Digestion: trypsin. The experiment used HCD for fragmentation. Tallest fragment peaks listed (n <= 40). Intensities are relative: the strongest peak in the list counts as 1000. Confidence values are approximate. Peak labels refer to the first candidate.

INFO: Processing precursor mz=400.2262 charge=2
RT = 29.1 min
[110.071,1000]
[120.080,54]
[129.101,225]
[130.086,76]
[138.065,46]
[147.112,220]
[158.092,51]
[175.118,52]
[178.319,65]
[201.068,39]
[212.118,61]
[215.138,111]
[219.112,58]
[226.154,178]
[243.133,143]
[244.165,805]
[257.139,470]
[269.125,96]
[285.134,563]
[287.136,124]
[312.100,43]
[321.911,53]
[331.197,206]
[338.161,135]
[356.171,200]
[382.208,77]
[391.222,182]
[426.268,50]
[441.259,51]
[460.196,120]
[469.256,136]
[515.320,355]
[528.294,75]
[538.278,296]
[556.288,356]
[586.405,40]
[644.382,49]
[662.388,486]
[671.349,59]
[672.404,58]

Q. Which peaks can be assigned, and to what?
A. {"y1": 147.112, "y2": 244.165, "y3": 331.197, "y5": 515.320, "y6": 662.388, "b2": 285.134, "b3": 356.171, "b4": 469.256, "b5": 556.288, "y1-H2O": 129.101, "y1-NH3": 130.086, "y2-H2O": 226.154, "y4-H2O": 426.268, "y6-H2O": 644.382, "b3-H2O": 338.161, "b5-H2O": 538.278, "a2": 257.139, "a4": 441.259, "a5": 528.294, "precursor-H2O^2": 391.222, "FA internal": 219.112, "imm(H)": 110.071, "imm(F)": 120.080}

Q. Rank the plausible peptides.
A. HFALSPK
Certainty: confident

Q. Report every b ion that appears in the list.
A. b2, b3, b4 and b5.

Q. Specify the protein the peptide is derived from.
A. RHTO0S08e01970g1_1 (RHTO0S_08e01970g, A0A061B977, Rhodotorula toruloides), residues 317 to 323; the same sequence is also encoded elsewhere (other genes: 1).

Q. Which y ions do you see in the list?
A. y1, y2, y3, y5 and y6.